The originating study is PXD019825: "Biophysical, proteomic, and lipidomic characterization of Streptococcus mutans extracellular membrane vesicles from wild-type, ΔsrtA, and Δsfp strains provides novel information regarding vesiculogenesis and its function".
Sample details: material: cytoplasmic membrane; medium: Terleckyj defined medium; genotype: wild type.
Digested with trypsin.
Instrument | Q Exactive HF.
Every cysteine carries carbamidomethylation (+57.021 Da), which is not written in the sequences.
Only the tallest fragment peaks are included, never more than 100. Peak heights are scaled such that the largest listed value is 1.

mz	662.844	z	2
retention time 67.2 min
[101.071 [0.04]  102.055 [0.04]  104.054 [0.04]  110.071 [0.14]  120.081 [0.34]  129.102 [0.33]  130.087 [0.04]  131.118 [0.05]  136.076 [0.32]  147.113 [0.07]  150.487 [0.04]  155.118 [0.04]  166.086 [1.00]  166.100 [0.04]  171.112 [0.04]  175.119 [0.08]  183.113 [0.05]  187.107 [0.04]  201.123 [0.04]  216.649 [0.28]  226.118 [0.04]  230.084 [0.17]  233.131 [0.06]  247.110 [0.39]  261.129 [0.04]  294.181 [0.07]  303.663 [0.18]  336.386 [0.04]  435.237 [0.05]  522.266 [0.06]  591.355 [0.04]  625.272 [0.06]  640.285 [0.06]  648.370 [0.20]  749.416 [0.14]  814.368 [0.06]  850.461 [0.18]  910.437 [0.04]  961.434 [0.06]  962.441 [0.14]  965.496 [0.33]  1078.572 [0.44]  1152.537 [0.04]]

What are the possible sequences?
- VM[Oxidation]IDTTGPSLFK [0.99]

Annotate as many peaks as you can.
104.054: M immonium
120.081: F immonium
129.102: y1-H2O
130.087: y1-NH3
147.113: y1
183.113: b2-CH4SO
247.110: b2
294.181: y2
591.355: y5
648.370: y6
749.416: y7
850.461: y8
965.496: y9
1078.572: y10
Likely co-fragmented peptide: KYYPETQIFYESPYR (3+, m/z 661.99): y1 175.119, y3 435.237, y4 522.266, y6 814.368, y7 961.434